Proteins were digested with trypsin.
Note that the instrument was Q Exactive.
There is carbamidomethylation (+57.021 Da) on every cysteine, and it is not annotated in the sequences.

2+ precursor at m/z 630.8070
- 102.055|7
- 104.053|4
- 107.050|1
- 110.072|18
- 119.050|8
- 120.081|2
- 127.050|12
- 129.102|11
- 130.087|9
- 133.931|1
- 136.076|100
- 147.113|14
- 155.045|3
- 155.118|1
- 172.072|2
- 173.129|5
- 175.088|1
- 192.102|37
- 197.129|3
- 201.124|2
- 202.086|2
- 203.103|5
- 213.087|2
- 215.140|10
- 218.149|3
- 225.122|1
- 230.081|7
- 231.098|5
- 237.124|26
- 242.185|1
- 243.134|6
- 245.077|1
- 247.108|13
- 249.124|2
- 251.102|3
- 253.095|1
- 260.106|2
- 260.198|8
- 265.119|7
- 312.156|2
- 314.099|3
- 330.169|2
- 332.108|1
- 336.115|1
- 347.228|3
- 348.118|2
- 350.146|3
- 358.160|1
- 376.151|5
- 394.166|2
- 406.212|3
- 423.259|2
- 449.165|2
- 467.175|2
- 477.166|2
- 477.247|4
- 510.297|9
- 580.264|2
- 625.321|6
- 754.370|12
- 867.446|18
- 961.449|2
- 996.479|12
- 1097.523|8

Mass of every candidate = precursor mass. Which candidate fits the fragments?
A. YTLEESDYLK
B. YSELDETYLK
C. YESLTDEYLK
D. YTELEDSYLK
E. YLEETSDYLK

D
b and y ions with a match: 8 for A, 5 for B, 4 for C, 11 for D and 5 for E.

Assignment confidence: 0.99
Interpreted peaks: 136.076 Imm-Y, 237.124 a2, 867.446 y7, 147.113 y1, 247.108 b2-H2O, 754.370 y6, 996.479 y8, 129.102 y1-H2O, 215.140 int(EL-CO), 130.087 y1-NH3, 510.297 y4, 1097.523 y9, 260.198 y2, 265.119 b2, 102.055 Imm-E, 243.134 int(EL), 625.321 y5, 231.098 int(TE), 376.151 b3-H2O, 203.103 int(TE-CO), 314.099 int(EDS-H2O), 251.102 int(SY), 423.259 y3, 213.087 int(TE-H2O), 394.166 b3, 242.185 y2-H2O, 332.108 int(EDS), 225.122 int(EL-H2O), 245.077 int(ED), 358.160 int(LED)